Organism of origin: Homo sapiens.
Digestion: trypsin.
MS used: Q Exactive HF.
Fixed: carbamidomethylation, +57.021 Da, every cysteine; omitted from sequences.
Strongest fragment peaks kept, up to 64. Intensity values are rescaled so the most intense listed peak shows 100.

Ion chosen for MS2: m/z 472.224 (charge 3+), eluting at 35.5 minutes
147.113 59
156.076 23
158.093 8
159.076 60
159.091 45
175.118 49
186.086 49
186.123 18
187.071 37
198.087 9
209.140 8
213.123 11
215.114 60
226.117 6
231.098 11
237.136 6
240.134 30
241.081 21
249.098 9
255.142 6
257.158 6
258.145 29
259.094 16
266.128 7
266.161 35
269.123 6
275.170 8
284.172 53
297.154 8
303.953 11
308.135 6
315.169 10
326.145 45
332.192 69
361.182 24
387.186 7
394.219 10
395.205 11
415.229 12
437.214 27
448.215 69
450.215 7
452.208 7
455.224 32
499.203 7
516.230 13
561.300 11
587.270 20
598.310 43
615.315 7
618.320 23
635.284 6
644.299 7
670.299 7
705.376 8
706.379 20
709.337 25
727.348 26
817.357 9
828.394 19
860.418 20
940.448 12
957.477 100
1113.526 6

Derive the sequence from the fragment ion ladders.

Charge 3+ and m/z 472.224 put the neutral mass of the precursor at 1413.650 Da.

y-ion series, C-terminus onward, starting at 19.018 (water plus a proton):
y1 147.113: +128.095 = K
y2 284.172: +137.059 = H
y4 598.310: +314.138 = possibly Q + W (order not shown)
y5 727.348: +129.038 = E
y6 828.394: +101.046 = T
Remainder from the last y ion to MH+: 586.26 = an unassigned stretch

b ladder as read from the N-terminus, with a proton (1.007) as the base:
b2 258.145: +257.138 = possibly E + K, or R + T (order not shown)
b3 387.186: +129.041 = E
b4 516.230: +129.044 = E
b5 587.270: +71.040 = A
b7 817.357: +230.087 = possibly E + T (order not shown)

Putting the steps together: <gap 257.138>EEATE<gap 314.138>HK. This is not a full sequence.

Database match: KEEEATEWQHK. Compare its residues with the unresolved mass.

- KE: calculated 257.138, observed 257.138
- WQ: calculated 314.138, observed 314.138
Calculated mass 1413.652 Da; observed 1413.650 Da.

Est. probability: 0.99
Matched peaks: [(147.113, "y1"), (284.172, "y2"), (159.091, "imm W"), (598.310, "y4"), (266.161, "y2-18"), (240.134, "b2-18"), (258.145, "b2"), (727.348, "y5"), (709.337, "y5-18"), (587.270, "b5"), (828.394, "y6"), (516.230, "b4"), (395.205, "y3-17"), (394.219, "y3-18"), (817.357, "b7"), (670.299, "b6-18"), (387.186, "b3"), (499.203, "b4-17")]